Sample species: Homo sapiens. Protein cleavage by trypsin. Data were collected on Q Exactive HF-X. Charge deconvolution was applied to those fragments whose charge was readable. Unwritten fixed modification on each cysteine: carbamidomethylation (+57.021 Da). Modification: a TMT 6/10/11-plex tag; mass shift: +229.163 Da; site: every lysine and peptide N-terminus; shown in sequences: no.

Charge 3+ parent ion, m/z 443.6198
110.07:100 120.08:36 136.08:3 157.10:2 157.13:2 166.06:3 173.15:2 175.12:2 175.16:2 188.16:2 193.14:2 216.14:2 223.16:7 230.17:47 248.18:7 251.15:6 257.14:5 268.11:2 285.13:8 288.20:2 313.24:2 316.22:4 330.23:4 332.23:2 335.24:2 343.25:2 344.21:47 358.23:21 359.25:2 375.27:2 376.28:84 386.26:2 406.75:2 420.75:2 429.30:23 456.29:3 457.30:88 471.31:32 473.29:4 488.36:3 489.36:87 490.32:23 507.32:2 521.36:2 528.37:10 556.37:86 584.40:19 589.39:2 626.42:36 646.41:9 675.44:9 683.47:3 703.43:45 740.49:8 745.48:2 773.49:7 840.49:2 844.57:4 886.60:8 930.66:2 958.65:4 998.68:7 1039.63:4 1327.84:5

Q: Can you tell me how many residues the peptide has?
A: 7 amino acid residues.

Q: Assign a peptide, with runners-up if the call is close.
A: NLVFHLK [0.99]

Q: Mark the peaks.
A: Imm-H = 110.07, Imm-F = 120.08, internal HL-CO = 223.16, cleaved tag = 230.17, internal HL = 251.15, internal FH-CO = 257.14, internal FH = 285.13, a1 = 316.22, b1 = 344.21, y1-NH3 = 359.25, y1 = 376.28, b5++ = 420.75, a2 = 429.30, b2 = 457.30, y2 = 489.36, a3 = 528.37, b3 = 556.37, y3 = 626.42, a4 = 675.44, b4 = 703.43, y4 = 773.49, b5 = 840.49

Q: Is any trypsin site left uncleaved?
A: The peptide contains none.

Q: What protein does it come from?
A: Interferon-induced GTP-binding protein Mx1 (MX1, P20591), residues 266 to 272.